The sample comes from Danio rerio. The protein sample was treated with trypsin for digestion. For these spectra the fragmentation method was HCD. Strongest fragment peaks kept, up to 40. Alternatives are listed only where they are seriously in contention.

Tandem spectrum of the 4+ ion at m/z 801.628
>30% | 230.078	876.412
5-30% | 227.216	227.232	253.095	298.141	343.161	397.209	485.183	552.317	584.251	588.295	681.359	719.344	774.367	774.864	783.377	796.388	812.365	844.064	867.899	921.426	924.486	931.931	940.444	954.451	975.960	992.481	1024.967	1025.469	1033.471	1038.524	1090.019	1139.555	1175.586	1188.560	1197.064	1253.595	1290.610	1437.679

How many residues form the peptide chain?
Number of residues: 26.

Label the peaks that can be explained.
552.317 (y4) | 681.359 (y5 +E) | 796.388 (y6 +D) | 924.486 (y7 +K) | 1038.524 (y8 +N) | 1175.586 (y9 +H) | 588.295 (y9 2+) | 1290.610 (y10 +D) | 1437.679 (y11 +F) | 719.344 (y11 2+) | 783.377 (y12 2+ +Q) | 876.412 (y13 2+ +W) | 940.444 (y14 2+ +Q) | 975.960 (y15 2+ +A) | 1033.471 (y16 2+ +D) | 1090.019 (y17 2+ +L) | 1139.555 (y18 2+ +V) | 1197.064 (y19 2+ +D) | 844.064 (y20 3+ +H) | 921.426 (y22 3+ +TM) | 954.451 (y23 3+ +V) | 230.078 (b2 +DN) | 343.161 (b3 +L) | 1025.469 (b9) | 1253.595 (b11 +LD) | 774.367 (y12-H2O 2+) | 774.864 (y12-NH3 2+) | 867.899 (y13-NH3 2+) | 931.931 (y14-NH3 2+) | 1024.967 (y16-NH3 2+) | 1188.560 (y19-NH3 2+) | 253.095 (internal HD) | 485.183 (internal TMHD)

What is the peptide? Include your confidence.
DNLVTMHDVLDAQWQFDHNKDETYLR (prob. 0.99)

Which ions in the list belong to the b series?
b2, b3, b9 and b11.

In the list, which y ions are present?
y4, y5, y6, y7, y8, y9, y10, y11, y12, y13, y14, y15, y16, y17, y18, y19, y20, y22 and y23.

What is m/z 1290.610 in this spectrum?
The signal at m/z 1290.610 is annotated y10: the last 10 residues (DHNKDETYLR), charge 1+.

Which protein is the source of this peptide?
H/ACA ribonucleoprotein complex subunit DKC1 (dkc1, F1Q749), residues 253 to 278.